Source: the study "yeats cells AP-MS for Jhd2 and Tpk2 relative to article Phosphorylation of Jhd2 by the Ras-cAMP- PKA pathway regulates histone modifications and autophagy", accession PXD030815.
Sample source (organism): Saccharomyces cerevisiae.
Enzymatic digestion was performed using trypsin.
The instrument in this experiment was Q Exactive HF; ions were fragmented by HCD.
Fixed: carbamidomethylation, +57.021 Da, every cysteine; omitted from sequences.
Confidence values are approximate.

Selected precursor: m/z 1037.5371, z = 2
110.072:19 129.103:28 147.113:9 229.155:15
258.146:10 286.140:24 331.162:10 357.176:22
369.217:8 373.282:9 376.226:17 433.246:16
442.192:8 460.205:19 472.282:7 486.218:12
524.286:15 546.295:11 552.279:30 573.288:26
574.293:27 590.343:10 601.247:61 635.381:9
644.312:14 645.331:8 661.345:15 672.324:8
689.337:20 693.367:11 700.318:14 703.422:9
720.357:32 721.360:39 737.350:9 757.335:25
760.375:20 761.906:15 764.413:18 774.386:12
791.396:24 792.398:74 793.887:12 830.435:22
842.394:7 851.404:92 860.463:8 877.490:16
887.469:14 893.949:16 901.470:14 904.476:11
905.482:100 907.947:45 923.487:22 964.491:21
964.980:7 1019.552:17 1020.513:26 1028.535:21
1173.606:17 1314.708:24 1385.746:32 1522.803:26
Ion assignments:
  147.113 y1
  373.282 y3
  635.381 y5
  1314.708 y12
  1385.746 y13
  1522.803 y14
  761.906 y14²⁺
  830.435 y15²⁺
  923.487 y17²⁺
  552.279 b5
  689.337 b6
  760.375 b7
  1173.606 b12
  720.357 b14²⁺
  793.887 b15²⁺
  851.404 b16²⁺
  907.947 b17²⁺
  964.491 b18²⁺
  129.103 y1-H2O
  842.394 b16-H2O²⁺
  524.286 a5
  661.345 a6
  1028.535 precursor-H2O²⁺
  258.146 GSI internal
  110.072 immonium H
Interpretation: LDSVHHAGGSIVHEFDIIK, very strong
PTMs: none
Chemical formula: C93H144N26O28
Monoisotopic mass: 2073.0643 Da
Error: -2.3 ppm
Explained intensity: 42%
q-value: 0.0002
Specificity: one end was not made by the enzyme
Order taken from the database: L1-D2, S3-V4, G8-V12, H13-E14